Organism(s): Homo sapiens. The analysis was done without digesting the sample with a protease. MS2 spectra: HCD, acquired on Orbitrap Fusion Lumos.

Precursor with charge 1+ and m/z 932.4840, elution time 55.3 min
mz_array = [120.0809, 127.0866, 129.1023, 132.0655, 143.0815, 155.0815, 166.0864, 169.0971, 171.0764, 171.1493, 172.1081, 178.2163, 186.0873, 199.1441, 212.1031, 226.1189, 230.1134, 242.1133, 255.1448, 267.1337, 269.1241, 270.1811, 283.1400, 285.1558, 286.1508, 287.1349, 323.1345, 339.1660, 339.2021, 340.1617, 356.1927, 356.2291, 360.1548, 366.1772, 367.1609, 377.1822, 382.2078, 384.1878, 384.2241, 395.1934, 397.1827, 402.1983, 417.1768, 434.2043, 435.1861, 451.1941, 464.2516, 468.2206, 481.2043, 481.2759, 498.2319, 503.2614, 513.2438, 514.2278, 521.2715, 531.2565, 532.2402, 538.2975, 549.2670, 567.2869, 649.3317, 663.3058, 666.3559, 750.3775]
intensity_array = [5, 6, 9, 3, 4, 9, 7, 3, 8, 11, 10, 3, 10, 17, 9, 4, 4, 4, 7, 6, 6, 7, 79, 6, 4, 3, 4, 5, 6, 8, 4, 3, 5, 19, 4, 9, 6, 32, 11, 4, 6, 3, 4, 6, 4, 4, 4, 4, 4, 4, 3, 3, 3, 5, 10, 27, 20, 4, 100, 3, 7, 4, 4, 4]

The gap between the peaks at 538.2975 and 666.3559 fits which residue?
Gap: 128.0584 | Match: glutamine (Q) | Residue mass: 128.0586

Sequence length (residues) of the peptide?
Residues: 9.

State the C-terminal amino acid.
F (phenylalanine).

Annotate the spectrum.
- imm F, 120.0809
- int PG-CO, 127.0866
- int PG, 155.0815
- y1, 166.0864
- a2, 171.1493
- int AN, 186.0873
- b2, 199.1441
- int NP, 212.1031
- int QT, 230.1134
- y2, 267.1337
- int NPG, 269.1241
- b3, 270.1811
- int ANP, 283.1400
- int VAN, 285.1558
- int GQT, 287.1349
- int ANPG, 340.1617
- a4, 356.2291
- y3-H2O, 377.1822
- int VANP, 382.2078
- int PGQT, 384.1878
- b4, 384.2241
- y3, 395.1934
- int NPGQ, 397.1827
- y4-H2O, 434.2043
- y4-NH3, 435.1861
- b5-NH3, 464.2516
- b5, 481.2759
- b6-NH3, 521.2715
- y5-H2O, 531.2565
- y5-NH3, 532.2402
- b6, 538.2975
- y5, 549.2670
- b7-NH3, 649.3317
- y6, 663.3058
- b7, 666.3559
- b8-NH3, 750.3775

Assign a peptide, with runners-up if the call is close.
VVANPGQTF 99%

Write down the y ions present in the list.
y1, y2, y3, y5 and y6.

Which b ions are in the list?
b2, b3, b4, b5, b6 and b7.

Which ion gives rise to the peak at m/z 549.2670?
Peak m/z 549.2670 -> y5: the last 5 residues (PGQTF), charge 1+.

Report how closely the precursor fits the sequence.
By calculation the m/z is 932.4836, which means an error of +0.4 ppm.